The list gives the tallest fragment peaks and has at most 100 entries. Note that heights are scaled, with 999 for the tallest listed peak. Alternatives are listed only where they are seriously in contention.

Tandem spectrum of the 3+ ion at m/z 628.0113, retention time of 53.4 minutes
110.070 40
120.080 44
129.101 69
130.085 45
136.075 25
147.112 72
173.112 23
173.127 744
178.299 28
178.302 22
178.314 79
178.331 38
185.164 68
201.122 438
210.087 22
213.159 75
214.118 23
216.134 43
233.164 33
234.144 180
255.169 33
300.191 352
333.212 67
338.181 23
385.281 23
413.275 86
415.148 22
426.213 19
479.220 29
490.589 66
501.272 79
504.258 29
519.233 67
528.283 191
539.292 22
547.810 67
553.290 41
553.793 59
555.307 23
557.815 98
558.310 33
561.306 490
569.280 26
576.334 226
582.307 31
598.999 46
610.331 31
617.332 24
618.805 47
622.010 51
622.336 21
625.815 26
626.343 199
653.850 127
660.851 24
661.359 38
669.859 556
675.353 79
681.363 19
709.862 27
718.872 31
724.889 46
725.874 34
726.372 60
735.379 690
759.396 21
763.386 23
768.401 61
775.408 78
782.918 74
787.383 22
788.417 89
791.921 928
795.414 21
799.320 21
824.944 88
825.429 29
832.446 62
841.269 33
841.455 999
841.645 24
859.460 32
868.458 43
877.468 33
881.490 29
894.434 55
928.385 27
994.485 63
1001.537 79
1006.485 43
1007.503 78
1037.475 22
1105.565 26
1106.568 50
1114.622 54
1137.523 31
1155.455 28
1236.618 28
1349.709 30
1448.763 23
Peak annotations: 147.112 y1, 234.144 y2, 333.212 y3, 576.334 y6, 788.417 y8, 1001.537 y10, 501.272 y10^2, 1114.622 y11, 557.815 y11^2, 626.343 y12^2, 669.859 y13^2, 735.379 y14^2, 791.921 y15^2, 528.283 y15^3, 841.455 y16^2, 561.306 y16^3, 598.999 y17^3, 201.122 b2, 300.191 b3, 413.275 b4, 768.401 b7, 881.490 b8, 547.810 b10^2, 653.850 b12^2, 725.874 b14^2, 775.408 b15^2, 824.944 b16^2, 868.458 b17^2, 129.101 y1-18, 130.085 y1-17, 216.134 y2-18, 617.332 y12-18^2, 660.851 y13-18^2, 726.372 y14-18^2, 782.918 y15-18^2, 832.446 y16-18^2, 539.292 b10-17^2, 859.460 b17-18^2, 173.127 a2, 385.281 a4, 622.010 prec-18^3, 622.336 prec-17^3, 185.164 IV-28 internal, 213.159 IV internal, 338.181 SHL internal, 110.070 immonium H
Possible peptides:
1. SIVLMSHLGRPN[Deamidated]GSVVSK (prob. 98%)
PTMs: deamidation on N12; Precursor mass error: -1.1 ppm; Organism: Rhodotorula toruloides; Order not shown by the fragments: G9-R10, P11-N12, G13-S14

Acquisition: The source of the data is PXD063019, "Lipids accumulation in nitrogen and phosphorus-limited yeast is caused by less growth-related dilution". The study's record names Yarrowia lipolytica and Rhodotorula toruloides. Conditions of this sample: strain: IFO0880; material: cells; method: label-free data-dependent acquisition, Orbitrap Fusion Lumos. Digestion protease: trypsin. MS/MS fragmentation: HCD.